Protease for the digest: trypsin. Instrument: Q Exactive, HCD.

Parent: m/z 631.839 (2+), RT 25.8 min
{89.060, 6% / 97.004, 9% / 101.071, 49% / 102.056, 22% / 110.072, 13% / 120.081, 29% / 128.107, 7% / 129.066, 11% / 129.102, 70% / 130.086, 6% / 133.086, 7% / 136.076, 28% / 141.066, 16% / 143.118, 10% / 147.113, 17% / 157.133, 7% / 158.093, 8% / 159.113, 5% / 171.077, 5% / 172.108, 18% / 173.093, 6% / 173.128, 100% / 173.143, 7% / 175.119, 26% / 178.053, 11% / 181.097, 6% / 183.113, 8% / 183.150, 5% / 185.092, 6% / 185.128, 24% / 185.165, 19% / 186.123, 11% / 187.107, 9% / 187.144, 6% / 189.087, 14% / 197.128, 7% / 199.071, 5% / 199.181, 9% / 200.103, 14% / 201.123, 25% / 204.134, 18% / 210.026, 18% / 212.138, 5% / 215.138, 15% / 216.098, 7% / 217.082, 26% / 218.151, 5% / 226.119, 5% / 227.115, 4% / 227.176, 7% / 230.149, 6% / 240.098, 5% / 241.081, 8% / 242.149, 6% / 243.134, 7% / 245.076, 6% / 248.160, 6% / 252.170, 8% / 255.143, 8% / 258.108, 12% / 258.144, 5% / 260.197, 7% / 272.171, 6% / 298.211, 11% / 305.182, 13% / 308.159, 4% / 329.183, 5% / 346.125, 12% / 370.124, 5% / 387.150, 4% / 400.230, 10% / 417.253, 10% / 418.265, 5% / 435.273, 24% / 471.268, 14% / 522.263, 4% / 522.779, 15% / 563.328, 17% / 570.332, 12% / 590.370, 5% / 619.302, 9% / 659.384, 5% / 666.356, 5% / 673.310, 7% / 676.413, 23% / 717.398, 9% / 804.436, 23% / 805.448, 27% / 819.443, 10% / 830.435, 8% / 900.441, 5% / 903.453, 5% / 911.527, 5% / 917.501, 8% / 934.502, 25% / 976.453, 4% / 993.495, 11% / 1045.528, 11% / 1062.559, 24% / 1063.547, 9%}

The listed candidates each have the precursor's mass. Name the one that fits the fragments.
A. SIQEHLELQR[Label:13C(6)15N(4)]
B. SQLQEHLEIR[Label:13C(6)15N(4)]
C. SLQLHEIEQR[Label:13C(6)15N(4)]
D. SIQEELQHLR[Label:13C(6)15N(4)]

Select D (SIQEELQHLR[Label:13C(6)15N(4)]). Matched b and y ions stand at 6 for A, 5 for B, 5 for C and 10 for D.

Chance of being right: 0.99
Fragment matches:
Q immonium 101.071
E immonium 102.056
H immonium 110.072
a2 173.128
b2-H2O 183.113
y1 185.128
b2 201.123
y2 298.211
b3 329.183
internal QEE 387.150
y3 435.273
y8-H2O^2+ 522.779
y4 563.328
y5-NH3 659.384
y5 676.413
y6 805.448
y7 934.502
y8-NH3 1045.528
y8 1062.559